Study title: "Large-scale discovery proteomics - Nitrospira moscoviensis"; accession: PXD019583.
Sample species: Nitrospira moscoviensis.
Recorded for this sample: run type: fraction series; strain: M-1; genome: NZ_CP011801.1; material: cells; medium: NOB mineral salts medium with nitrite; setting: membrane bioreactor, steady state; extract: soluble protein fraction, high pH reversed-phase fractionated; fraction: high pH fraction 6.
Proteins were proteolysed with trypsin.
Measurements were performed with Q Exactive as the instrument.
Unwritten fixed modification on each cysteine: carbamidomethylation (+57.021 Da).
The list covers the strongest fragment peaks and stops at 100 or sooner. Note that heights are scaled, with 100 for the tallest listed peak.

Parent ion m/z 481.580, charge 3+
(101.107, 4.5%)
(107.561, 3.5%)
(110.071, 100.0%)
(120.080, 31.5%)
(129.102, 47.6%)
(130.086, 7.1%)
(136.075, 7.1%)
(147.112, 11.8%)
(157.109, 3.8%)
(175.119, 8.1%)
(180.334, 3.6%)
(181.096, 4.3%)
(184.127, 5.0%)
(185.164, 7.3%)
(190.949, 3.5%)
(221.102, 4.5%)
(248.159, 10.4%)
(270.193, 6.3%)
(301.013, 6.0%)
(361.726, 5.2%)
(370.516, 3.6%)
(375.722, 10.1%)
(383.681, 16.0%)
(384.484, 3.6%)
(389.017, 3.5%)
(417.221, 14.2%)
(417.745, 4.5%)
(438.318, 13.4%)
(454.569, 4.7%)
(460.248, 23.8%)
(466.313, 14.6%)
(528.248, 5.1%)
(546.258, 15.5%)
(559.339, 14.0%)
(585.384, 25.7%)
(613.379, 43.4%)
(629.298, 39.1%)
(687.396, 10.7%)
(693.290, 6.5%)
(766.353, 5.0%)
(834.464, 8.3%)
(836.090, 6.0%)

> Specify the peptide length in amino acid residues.
Its length is 12 residues.

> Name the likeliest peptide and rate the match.
1. RIPVFHM(ox)EAGNR (0.99)

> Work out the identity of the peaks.
110.07: immonium H, 613.38: b5, 629.30: y6-CH4SO, 120.08: immonium F, 585.38: a5, 460.25: prec-CH4SO+++, 546.26: y5, 466.31: b4, 417.22: y4, 438.32: a4, 375.72: b6++, 175.12: y1, 693.29: y6, 270.19: b2, 528.25: y5-H2O, 184.13: b3++, 766.35: y7-CH4SO, 157.11: y1-H2O

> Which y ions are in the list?
y1, y4, y5 and y6.

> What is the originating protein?
UDP-N-acetylglucosamine 2-epimerase (NITMOv2_3487, A0A0K2GG94), residues 112 to 123.

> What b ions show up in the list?
b2, b3, b4, b5 and b6.

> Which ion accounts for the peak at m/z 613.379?
The identity of the m/z 613.379 peak is b5: the first 5 residues (RIPVF), charge 1+.